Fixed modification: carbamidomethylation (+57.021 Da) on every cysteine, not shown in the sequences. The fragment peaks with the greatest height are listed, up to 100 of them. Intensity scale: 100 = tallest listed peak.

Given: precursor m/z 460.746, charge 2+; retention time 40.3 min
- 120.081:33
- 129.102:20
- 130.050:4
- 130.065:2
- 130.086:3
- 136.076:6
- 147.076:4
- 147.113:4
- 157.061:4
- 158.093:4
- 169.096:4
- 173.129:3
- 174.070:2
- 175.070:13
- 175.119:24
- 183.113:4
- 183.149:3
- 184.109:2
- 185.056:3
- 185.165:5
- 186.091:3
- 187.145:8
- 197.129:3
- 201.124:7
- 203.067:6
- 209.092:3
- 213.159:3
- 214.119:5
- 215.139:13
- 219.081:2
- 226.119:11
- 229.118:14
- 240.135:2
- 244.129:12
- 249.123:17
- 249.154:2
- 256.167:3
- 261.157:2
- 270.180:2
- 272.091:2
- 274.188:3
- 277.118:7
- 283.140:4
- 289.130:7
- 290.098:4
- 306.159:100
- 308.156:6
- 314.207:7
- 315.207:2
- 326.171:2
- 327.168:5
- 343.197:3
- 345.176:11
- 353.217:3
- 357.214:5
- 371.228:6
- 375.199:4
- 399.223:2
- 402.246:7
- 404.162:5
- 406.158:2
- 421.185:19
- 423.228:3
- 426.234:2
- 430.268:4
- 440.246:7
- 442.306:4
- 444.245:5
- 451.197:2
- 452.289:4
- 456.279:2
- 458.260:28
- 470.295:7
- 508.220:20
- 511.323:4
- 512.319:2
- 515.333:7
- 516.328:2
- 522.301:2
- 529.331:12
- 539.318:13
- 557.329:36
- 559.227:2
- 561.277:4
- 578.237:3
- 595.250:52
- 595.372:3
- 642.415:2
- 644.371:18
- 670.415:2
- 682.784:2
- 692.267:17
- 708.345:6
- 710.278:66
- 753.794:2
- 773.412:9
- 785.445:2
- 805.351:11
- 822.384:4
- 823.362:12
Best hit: FEEILNR
How sure: 60%
Observed mass: 919.477 Da
Peak labels: 120.081 imm F | 158.093 y1-NH3 | 175.119 y1 | 249.123 a2 | 277.118 b2 | 402.246 y3 | 406.158 b3 | 515.333 y4 | 644.371 y5 | 773.412 y6

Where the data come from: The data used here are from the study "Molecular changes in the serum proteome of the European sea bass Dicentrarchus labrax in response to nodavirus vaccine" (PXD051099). Taxon: Dicentrarchus labrax. Experimental condition: material: blood serum. The proteins underwent trypsin digestion. The mass spectrometer was Orbitrap Exploris 480.